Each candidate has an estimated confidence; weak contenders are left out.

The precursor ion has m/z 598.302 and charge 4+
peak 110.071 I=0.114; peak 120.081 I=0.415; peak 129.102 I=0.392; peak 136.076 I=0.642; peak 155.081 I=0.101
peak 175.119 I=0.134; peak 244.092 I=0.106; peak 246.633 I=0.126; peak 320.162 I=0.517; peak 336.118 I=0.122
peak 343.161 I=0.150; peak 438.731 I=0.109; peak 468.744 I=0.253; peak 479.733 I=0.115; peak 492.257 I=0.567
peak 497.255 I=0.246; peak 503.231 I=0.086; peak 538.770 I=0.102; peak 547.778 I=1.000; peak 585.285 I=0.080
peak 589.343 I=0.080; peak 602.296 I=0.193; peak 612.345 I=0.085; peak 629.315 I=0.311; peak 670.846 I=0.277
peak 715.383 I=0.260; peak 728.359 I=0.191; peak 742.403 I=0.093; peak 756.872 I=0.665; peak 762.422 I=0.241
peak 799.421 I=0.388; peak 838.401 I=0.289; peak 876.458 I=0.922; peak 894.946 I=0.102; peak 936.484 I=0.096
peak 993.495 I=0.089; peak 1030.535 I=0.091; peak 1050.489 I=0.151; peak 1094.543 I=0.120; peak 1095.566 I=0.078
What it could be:
#1 MKNEVLYGDFVTGHGIHPGYR, 0.99
Formula: C108H160N30O30S
Theoretical neutral mass: 2389.1637 Da
Intensity explained: 73%
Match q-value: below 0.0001
Source protein: PDZ domain-containing protein (Amuc_2107, B2UPN8)
Taxon: Akkermansia muciniphila
Precursor neutral mass: 2389.179 Da
Residues the ladder does not order: M1-E4, F10-V11, P18-Y20
Annotated peaks:
m/z 110.071: Imm-H
m/z 120.081: Imm-F
m/z 136.076: Imm-Y
m/z 155.081: internal PG
m/z 175.119: y1
m/z 244.092: internal NE
m/z 246.633: y4²⁺
m/z 336.118: internal YGD
m/z 343.161: internal NEV
m/z 468.744: y8²⁺
m/z 492.257: y4
m/z 497.255: y9²⁺
m/z 503.231: b4
m/z 538.770: y10-H2O²⁺
m/z 547.778: y10²⁺
m/z 602.296: b5
m/z 629.315: y5
m/z 670.846: y12²⁺
m/z 715.383: b6
m/z 728.359: y13²⁺
m/z 742.403: y6
m/z 756.872: y14²⁺
m/z 799.421: y7
m/z 838.401: y15²⁺
m/z 894.946: y16²⁺
m/z 936.484: y8
m/z 993.495: y9
m/z 1050.489: b9
m/z 1094.543: y10

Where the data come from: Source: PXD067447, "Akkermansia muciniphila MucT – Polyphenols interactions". The sample is from Akkermansia muciniphila ATCC BAA-835. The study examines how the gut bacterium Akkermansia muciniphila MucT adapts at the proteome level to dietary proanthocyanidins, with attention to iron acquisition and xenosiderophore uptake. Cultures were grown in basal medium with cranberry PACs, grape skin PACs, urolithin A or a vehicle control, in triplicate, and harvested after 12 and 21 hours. Digest: trypsin. Tandem mass spectra were obtained on Orbitrap Exploris 480 by means of HCD fragmentation.